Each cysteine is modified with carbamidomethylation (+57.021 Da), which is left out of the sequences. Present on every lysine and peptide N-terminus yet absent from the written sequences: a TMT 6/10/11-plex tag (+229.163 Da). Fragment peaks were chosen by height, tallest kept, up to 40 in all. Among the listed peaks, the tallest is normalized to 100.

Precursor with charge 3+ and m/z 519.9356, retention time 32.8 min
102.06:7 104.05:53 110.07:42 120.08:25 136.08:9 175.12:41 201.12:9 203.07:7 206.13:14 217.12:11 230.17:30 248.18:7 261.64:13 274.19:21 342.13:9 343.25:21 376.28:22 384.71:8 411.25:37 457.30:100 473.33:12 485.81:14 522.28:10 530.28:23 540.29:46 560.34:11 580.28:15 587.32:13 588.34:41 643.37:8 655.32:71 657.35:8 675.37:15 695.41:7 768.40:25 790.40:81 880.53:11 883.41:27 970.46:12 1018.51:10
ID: LNMSDLDEHVR
Probability: 0.99
Competing matches: nothing close
PTMs: only the fixed ones
Precursor mass error: +1.9 ppm
Intensity explained: 77%
Bond coverage: 10 of 10
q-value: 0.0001
From protein: AMP deaminase 3 (Ampd3, O09178)
Stretches of unproven order: none
Interpreted peaks: y1 175.12, y2 274.19, y3 411.25, y3++ 206.13, y4 540.29, y5 655.32, y6 768.40, y6++ 384.71, y8 970.46, b1 343.25, b2 457.30, b3 588.34, b4 675.37, b5 790.40, b7 1018.51, y4-H2O 522.28, y4-H2O++ 261.64, b4-H2O 657.35, a3 560.34, internal SD 203.07, imm E 102.06, imm M 104.05, imm H 110.07, tag ion 230.17

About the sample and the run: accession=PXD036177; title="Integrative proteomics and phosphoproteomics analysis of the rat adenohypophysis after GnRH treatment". Sample source (organism): Rattus norvegicus. Proteins were digested with trypsin. Fragmentation was carried out by HCD, with Q Exactive HF as the instrument.